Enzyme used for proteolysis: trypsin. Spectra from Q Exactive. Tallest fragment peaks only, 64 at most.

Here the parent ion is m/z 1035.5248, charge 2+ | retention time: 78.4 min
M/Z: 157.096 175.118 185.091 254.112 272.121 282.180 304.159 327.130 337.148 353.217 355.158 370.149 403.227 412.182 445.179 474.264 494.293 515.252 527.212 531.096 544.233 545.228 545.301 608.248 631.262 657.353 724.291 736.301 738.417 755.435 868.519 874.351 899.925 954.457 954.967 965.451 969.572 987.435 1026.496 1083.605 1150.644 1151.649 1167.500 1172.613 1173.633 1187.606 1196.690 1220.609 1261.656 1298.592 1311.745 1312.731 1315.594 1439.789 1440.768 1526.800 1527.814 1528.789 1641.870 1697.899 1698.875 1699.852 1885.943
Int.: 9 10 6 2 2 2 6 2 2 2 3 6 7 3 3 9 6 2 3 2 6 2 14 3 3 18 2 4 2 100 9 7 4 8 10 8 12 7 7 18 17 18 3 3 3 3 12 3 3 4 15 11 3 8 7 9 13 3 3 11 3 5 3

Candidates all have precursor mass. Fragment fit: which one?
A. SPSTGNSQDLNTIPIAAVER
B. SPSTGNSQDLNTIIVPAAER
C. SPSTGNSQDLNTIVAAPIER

(A)
How many b and y ions match? 21 for A, 19 for B and 19 for C.

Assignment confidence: 0.99
Peak identities:
| m/z | ion |
|---|---|
| 157.096 | a2 |
| 175.118 | y1 |
| 185.091 | b2 |
| 254.112 | b3-H2O |
| 272.121 | b3 |
| 282.180 | int. PIA |
| 304.159 | y2 |
| 353.217 | int. PIAA |
| 355.158 | b4-H2O |
| 403.227 | y3 |
| 412.182 | b5-H2O |
| 474.264 | y4 |
| 527.212 | b6-NH3 |
| 544.233 | b6 |
| 545.301 | y5 |
| 631.262 | b7 |
| 738.417 | y7-NH3 |
| 755.435 | y7 |
| 868.519 | y8 |
| 874.351 | b9 |
| 969.572 | y9 |
| 987.435 | b10 |
| 1026.496 | precursor-H2O++ |
| 1083.605 | y10 |
| 1196.690 | y11 |
| 1298.592 | b13-NH3 |
| 1315.594 | b13 |
| 1439.789 | y13 |
| 1526.800 | y14 |
| 1527.814 | y14 M+1 |
| 1697.899 | y16 |
| 1885.943 | y18 |